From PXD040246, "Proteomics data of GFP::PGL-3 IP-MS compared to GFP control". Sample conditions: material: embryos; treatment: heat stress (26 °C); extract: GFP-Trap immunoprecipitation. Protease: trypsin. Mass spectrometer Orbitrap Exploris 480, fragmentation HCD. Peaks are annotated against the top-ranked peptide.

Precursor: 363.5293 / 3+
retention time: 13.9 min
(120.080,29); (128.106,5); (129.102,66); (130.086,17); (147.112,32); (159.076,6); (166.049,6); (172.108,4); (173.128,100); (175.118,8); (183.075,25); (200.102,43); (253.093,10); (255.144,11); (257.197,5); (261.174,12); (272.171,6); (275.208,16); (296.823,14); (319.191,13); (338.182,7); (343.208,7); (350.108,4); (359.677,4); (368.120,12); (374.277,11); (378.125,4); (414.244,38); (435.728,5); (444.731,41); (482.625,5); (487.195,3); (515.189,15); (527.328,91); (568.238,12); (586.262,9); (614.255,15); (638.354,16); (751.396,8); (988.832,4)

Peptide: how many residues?
It has 9 residues.

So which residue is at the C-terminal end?
That is lysine (K).

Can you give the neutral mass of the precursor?
1087.566 Da, obtained as 3 × (m/z − 1.00728).

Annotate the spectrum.
147.112 [y1], 275.208 [y2], 374.277 [y3], 261.174 [y4²⁺], 751.396 [y6], 444.731 [y7²⁺], 296.823 [y7³⁺], 338.182 [b3], 568.238 [b5], 129.102 [y1-H2O], 130.086 [y1-NH3], 257.197 [y2-H2O], 435.728 [y7-H2O²⁺], 173.128 [a2], 368.120 [HDD internal], 515.189 [HDDF internal], 120.080 [imm. F]

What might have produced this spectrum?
{"SIHDDFVKK": 0.99}